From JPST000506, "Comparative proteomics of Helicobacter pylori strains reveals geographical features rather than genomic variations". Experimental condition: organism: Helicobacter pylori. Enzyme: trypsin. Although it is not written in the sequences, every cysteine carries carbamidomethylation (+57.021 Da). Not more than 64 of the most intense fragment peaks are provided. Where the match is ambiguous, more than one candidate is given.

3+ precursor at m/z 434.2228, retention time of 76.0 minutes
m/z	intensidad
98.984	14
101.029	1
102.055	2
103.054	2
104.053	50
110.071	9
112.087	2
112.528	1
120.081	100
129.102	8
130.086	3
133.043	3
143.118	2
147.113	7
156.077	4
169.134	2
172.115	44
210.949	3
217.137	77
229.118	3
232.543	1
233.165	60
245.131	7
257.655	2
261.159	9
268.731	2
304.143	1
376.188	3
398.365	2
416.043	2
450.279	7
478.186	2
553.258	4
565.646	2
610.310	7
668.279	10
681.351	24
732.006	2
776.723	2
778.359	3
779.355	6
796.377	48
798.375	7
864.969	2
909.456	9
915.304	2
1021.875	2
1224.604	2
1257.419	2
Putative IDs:
1. MIFIDACFRK	0.99
Chemical formula: C59H93N15O14S2
Calculated monoisotopic mass: 1299.6468 Da
Share of listed intensity explained: 77%
Bond coverage: 7 of 9
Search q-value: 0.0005
Order not fixed by the main ion series: M1-I2, F8-R9
Peak assignments: imm. M 104.05, imm. R-NH3 112.09, imm. F 120.08, y1-H2O 129.10, y1-NH3 130.09, imm. C(cam) 133.04, y1 147.11, a2 217.14, int. ID 229.12, int. IF-CO 233.17, b2 245.13, int. IF 261.16, int. FID 376.19, y3 450.28, y4 610.31, y5 681.35, y6-H2O 778.36, y6-NH3 779.36, y6 796.38, y7 909.46